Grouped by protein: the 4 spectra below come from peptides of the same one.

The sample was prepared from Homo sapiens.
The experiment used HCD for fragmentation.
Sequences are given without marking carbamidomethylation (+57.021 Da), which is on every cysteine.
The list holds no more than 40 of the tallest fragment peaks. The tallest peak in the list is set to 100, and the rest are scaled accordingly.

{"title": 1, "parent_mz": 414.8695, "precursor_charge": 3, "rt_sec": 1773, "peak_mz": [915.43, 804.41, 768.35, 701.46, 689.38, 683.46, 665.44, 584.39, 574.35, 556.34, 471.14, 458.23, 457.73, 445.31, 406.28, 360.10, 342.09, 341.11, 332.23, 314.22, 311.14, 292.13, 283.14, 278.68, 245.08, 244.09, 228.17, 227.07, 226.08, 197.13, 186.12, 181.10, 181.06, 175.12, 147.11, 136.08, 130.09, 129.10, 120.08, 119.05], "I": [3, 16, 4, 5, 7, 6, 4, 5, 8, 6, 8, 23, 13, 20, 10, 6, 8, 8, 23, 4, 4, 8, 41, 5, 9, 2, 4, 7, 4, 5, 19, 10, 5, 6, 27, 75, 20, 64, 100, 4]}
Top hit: FYQDDELGKK, 0.99
Peak annotations:
120.08: Imm-F
129.10: y1-H2O
130.09: y1-NH3
136.08: Imm-Y
147.11: y1
186.12: int GK
227.07: int DE-H2O
244.09: int QD
245.08: int DE
278.68: y5-H2O^2
283.14: a2
292.13: int YQ
311.14: b2
314.22: y3-H2O
332.23: y3
342.09: int DDE-H2O
360.10: int DDE
445.31: y4
457.73: y8-H2O^2
458.23: y8-NH3^2
556.34: y5-H2O
574.35: y5
689.38: y6
804.41: y7
915.43: y8-NH3

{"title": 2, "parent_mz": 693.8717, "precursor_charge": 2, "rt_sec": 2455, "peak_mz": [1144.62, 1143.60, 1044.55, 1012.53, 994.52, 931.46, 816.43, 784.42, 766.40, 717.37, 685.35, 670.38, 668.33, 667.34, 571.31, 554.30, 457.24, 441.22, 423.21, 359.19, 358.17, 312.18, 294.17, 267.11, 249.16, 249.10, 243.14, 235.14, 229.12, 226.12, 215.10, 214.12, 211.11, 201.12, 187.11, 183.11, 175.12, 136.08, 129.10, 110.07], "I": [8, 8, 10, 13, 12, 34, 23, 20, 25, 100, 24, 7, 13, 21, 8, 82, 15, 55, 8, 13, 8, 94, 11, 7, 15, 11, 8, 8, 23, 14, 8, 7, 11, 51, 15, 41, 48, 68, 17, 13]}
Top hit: KDVLDVYIEHR, 0.99
Peak annotations:
110.07: Imm-H
136.08: Imm-Y
175.12: y1
187.11: int DV-CO
201.12: int LD-CO
215.10: int DV
226.12: b2-H2O
229.12: int LD
249.10: int EH-H2O
267.11: int EH
294.17: y2-H2O
312.18: y2
359.19: y5^2
423.21: y3-H2O
441.22: y3
554.30: y4
571.31: b5
670.38: b6
685.35: prec-NH3^2
717.37: y5
816.43: y6
931.46: y7
1044.55: y8
1143.60: y9
1144.62: y9 isotope

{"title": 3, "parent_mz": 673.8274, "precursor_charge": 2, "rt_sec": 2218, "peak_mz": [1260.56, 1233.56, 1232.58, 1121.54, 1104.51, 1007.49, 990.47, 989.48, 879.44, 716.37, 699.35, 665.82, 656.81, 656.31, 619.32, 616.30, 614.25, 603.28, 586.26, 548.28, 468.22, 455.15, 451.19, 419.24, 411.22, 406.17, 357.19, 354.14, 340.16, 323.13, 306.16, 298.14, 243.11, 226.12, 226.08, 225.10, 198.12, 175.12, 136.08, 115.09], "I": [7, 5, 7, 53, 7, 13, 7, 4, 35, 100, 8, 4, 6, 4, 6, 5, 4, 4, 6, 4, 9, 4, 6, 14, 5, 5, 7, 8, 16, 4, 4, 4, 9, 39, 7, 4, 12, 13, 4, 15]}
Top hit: PQNQYPAELMR, 0.99
Peak annotations:
136.08: Imm-Y
175.12: y1
198.12: a2
226.12: b2
243.11: int QN
298.14: int PAE
306.16: y2
323.13: b3-NH3
340.16: b3
406.17: int NQY
411.22: int PAEL
419.24: y3
451.19: b4-NH3
468.22: b4
548.28: y4
614.25: b5-NH3
616.30: y10-H2O^2
619.32: y5
699.35: y6-NH3
716.37: y6
879.44: y7
989.48: y8-H2O
990.47: y8-NH3
1007.49: y8
1104.51: y9-NH3
1121.54: y9
1232.58: y10-NH3

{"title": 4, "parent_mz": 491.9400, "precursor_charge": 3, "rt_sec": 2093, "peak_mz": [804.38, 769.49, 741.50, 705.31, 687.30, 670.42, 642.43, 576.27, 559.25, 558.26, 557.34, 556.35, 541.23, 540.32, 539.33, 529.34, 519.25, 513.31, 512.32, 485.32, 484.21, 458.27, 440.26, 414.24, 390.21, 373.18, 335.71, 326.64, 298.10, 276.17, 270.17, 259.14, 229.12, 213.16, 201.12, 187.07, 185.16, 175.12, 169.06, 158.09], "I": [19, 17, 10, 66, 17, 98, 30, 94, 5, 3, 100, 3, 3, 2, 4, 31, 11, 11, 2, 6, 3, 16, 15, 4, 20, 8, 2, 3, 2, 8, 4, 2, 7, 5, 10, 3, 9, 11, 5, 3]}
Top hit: RSITVLVEGENTR, 0.90
Peak annotations:
158.09: y1-NH3
169.06: int EG-H2O
175.12: y1
185.16: int VL-CO
187.07: int EG
201.12: int SI
213.16: int VL
229.12: int VE
259.14: y2-NH3
270.17: b5-H2O^2
276.17: y2
335.71: b6^2
373.18: y3-NH3
390.21: y3
440.26: b4-H2O
458.27: b4
519.25: y4
529.34: a5
539.33: b5-H2O
557.34: b5
558.26: y5-H2O
559.25: y5-NH3
576.27: y5
642.43: a6
670.42: b6
687.30: y6-H2O
705.31: y6
741.50: a7
769.49: b7
804.38: y7

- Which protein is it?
  DNA replication licensing factor MCM7 (MCM7, P33993).

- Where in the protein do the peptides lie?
  FYQDDELGKK (20-29), KDVLDVYIEHR (96-106), PQNQYPAELMR (122-132), RSITVLVEGENTR (251-263).

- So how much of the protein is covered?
  Residue count: 45 covered of 719 total (6%).